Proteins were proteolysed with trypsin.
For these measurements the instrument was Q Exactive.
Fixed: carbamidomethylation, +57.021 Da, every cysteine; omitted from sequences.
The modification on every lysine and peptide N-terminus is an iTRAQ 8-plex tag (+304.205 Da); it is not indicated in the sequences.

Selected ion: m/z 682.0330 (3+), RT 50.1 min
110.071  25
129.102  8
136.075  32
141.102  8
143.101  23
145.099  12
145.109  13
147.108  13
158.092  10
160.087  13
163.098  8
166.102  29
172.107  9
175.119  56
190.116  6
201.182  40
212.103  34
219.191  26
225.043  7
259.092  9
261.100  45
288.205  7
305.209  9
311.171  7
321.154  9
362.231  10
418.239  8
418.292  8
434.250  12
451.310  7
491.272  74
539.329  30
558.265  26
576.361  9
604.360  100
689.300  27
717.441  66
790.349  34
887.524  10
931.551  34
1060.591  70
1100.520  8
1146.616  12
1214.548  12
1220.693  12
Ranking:
1. GEILIGGPNVTMGYYR, probability 99%
Modifications: only the fixed ones
Molecular formula: C85[13C]7H146N23[15N]O26S
Monoisotopic mass: 2043.0766 Da
Mass error: +0.3 ppm
Bond coverage: 10 of 15
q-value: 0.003
Protein: long-chain-fatty-acid--CoA ligase (ACSL4, A0A5J6BAJ4)
Organism: Ctenopharyngodon idella
Annotated peaks:
y1	175.119
y4	558.265
y5	689.300
y6	790.349
y9	1100.520
y11	1214.548
b1	362.231
b2	491.272
b3	604.360
b4	717.441
y1-NH3	158.092
y2-NH3	321.154
a3	576.361
int(PN)	212.103
int(PNV)	311.171
immonium Y	136.075
whole tag	305.209